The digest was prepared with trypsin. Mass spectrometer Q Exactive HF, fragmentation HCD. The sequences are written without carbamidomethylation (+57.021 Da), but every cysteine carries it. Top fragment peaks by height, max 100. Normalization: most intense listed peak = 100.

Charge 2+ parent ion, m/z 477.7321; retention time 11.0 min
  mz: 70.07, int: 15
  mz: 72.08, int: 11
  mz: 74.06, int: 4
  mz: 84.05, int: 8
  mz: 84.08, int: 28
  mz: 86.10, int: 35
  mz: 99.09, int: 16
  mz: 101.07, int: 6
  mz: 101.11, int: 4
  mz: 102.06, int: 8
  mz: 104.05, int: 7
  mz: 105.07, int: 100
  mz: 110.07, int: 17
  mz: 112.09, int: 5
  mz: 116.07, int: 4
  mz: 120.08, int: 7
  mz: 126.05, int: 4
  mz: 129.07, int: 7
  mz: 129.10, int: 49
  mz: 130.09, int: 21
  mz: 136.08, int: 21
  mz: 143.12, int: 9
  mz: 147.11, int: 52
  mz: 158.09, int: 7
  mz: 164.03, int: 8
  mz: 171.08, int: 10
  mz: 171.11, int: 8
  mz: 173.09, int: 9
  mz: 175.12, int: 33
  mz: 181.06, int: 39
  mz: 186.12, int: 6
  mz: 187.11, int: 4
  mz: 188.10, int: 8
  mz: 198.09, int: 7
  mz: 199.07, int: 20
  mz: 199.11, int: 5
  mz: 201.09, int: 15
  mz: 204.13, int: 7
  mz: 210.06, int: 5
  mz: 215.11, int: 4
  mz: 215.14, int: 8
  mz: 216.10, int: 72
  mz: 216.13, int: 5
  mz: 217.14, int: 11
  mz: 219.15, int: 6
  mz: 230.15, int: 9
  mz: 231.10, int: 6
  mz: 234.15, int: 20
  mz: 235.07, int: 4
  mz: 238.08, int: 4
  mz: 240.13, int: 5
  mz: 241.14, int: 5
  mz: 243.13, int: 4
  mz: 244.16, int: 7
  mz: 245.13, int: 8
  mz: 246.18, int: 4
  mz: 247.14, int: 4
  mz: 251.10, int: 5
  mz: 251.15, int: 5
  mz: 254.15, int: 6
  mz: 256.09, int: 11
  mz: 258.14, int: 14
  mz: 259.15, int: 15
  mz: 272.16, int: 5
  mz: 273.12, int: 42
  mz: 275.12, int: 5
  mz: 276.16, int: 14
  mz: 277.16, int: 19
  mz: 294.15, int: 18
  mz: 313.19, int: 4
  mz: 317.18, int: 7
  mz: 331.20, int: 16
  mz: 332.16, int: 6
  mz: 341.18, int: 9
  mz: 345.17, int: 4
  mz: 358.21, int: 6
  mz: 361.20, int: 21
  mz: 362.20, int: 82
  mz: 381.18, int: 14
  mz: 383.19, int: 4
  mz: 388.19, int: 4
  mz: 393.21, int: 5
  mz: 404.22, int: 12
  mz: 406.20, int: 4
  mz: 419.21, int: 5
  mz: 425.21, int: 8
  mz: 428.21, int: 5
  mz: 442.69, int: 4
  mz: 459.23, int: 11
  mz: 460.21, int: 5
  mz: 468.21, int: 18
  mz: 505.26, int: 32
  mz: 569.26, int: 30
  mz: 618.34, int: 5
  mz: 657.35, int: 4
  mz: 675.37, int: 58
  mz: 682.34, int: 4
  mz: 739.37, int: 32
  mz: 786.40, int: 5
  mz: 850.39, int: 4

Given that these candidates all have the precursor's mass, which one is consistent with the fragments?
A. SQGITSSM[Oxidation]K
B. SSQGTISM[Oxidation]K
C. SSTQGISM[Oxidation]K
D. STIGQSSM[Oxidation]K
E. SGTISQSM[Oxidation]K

The peptide is SQGITSSM[Oxidation]K (A).

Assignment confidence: 99%
Explained peaks: 147.11 is y1 | 294.15 is y2 | 381.18 is y3 | 468.21 is y4 | 569.26 is y5 | 682.34 is y6 | 739.37 is y7 | 216.10 is b2 | 273.12 is b3 | 129.10 is y1-H2O | 130.09 is y1-NH3 | 230.15 is y2-CH4SO | 317.18 is y3-CH4SO | 404.22 is y4-CH4SO | 505.26 is y5-CH4SO | 618.34 is y6-CH4SO | 675.37 is y7-CH4SO | 850.39 is y8-NH3 | 425.21 is y8-H2O++ | 198.09 is b2-H2O | 199.07 is b2-NH3 | 256.09 is b3-NH3 | 188.10 is a2 | 254.15 is int. GIT-H2O | 272.16 is int. GIT | 74.06 is imm. T | 84.05 is imm. Q-NH3 | 84.08 is imm. K-NH3 | 86.10 is imm. L/I | 101.07 is imm. Q | 101.11 is imm. K | 104.05 is imm. M